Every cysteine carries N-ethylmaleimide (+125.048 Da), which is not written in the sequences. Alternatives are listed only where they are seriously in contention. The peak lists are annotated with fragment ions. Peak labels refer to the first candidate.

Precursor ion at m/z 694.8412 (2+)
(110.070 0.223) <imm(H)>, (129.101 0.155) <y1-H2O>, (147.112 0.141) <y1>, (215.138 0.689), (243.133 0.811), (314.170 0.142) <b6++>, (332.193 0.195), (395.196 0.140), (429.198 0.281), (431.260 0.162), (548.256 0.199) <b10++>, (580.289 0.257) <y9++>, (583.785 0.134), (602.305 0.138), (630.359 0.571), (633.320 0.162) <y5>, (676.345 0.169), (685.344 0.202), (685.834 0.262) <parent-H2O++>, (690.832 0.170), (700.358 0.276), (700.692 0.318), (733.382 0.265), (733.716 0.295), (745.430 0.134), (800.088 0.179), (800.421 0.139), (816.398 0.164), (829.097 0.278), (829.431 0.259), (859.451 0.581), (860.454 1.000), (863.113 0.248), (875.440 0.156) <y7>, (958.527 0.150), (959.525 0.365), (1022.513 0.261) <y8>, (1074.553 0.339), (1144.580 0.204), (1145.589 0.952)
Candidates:
- GTAHFLEHMAFK [very likely, 90%]
Modifications: none | Mass error: -2.0 ppm | Intensity explained: 17% | Backbone bonds with an ion: 7 of 11 | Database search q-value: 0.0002 | Neutral mass: 1387.668 Da

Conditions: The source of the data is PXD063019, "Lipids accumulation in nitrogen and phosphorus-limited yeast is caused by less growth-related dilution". The study covers Yarrowia lipolytica and Rhodotorula toruloides. Conditions of this sample: strain: IFO0880; material: cells; method: label-free data-dependent acquisition, Orbitrap Fusion Lumos. The enzyme used for digestion was trypsin. Fragmentation: HCD.